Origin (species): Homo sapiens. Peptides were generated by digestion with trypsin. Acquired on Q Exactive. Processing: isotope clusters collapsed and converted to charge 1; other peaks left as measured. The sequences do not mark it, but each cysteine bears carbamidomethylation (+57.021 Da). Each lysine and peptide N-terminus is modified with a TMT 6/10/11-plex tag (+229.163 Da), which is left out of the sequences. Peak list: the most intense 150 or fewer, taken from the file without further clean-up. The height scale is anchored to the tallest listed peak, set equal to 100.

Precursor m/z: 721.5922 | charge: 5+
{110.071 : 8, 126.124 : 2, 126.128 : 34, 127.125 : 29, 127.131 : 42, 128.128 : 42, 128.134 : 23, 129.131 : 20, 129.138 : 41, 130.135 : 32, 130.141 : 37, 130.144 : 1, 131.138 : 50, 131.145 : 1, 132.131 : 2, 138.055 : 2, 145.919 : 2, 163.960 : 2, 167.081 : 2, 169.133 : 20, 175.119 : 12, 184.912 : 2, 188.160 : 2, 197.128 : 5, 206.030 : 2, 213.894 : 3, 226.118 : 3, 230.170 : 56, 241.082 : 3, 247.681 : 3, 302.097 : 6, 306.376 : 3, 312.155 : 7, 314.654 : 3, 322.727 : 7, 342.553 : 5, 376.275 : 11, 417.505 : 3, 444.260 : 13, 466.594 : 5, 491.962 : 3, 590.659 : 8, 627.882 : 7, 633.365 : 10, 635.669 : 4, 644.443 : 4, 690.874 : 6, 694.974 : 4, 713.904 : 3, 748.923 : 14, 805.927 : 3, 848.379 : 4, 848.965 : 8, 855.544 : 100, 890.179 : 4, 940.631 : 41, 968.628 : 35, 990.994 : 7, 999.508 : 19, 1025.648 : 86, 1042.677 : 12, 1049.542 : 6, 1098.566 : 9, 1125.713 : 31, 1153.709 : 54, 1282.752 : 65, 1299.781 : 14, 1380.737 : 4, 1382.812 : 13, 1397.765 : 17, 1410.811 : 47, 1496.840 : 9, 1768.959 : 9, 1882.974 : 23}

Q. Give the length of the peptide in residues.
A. 26 residues long.

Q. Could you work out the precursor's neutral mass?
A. With 1.00728 as the proton mass, (m/z − 1.00728) × 5 = 3602.925 Da.

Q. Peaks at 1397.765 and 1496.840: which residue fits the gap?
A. Difference 99.075, in line with valine (V) (residue mass 99.068).

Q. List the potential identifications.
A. GKPNIGQEQPVDDAAEVPQREPEKER (0.99)

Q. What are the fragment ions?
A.
mz,ion
855.544,b4
1025.648,b6
1282.752,b8
230.170,intact tag
1153.709,b7
131.138,reporter
1410.811,b9
128.128,reporter
127.131,reporter
129.138,reporter
940.631,a5
130.141,reporter
968.628,b5
126.128,reporter
130.135,reporter
1125.713,a7
127.125,reporter
128.134,reporter
1882.974,y14
129.131,reporter
169.133,internal PV-CO
999.508,y15 2+
1397.765,y9
748.923,y10 2+
444.260,y5 2+
1382.812,a9
175.119,y1
633.365,b8-NH3 2+
1496.840,y10
848.965,y12 2+
990.994,y15-NH3 2+
322.727,b2 2+
312.155,internal PVD
302.097,internal DDA
690.874,y9-NH3 2+
197.128,internal PV
466.594,y9 3+
1380.737,y9-NH3
644.443,b2
226.118,internal QP
126.124,reporter
130.144,reporter
131.145,reporter

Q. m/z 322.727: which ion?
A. Assignment for m/z 322.727: b2 2+, i.e. the first 2 residues (GK), charge 2+.

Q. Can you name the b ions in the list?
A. b2, b4, b5, b6, b7, b8 and b9.

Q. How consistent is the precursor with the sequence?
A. Calculation gives m/z 721.5925, hence an error of -0.4 ppm.